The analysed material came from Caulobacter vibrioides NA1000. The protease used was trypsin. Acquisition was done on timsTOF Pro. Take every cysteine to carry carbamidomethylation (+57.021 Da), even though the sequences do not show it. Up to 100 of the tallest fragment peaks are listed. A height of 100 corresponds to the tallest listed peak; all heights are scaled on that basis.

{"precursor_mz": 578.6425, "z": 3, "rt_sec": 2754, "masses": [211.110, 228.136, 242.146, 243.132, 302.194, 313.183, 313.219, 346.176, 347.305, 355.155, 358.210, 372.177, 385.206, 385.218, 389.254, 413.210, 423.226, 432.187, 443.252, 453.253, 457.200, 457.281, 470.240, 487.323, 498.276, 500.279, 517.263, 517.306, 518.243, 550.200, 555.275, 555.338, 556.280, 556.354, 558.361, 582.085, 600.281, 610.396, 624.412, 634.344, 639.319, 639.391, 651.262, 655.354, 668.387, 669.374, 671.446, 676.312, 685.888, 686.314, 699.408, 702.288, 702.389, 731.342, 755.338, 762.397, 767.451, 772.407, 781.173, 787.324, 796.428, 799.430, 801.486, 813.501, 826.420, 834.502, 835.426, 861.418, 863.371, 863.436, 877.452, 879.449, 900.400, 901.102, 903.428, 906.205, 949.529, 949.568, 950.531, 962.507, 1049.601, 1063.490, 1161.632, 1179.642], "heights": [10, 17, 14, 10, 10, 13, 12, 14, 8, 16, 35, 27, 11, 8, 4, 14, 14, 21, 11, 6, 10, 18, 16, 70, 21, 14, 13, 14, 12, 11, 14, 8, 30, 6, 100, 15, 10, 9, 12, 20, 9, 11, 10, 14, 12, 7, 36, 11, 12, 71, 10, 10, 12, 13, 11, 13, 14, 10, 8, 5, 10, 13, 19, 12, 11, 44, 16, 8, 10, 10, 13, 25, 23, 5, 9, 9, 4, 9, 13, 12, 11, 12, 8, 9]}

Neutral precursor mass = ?
Neutral mass = 3 × (m/z − 1.00728) = 1732.906 Da.

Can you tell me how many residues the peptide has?
It contains 17 residues.

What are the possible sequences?
SLDPAAMVDYLAGLVAK 99%

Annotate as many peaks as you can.
y5 = 487.32, y6 = 558.36, y7 = 671.45, y8 = 834.50, y9 = 949.53, y11 = 1179.64, b4 = 413.21, b6 = 555.28, b7 = 686.31, b9 = 900.40, b10 = 1063.49, y11-H2O = 1161.63, a4 = 385.21, internal PAAMV = 470.24

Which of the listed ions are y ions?
y5, y6, y7, y8, y9 and y11.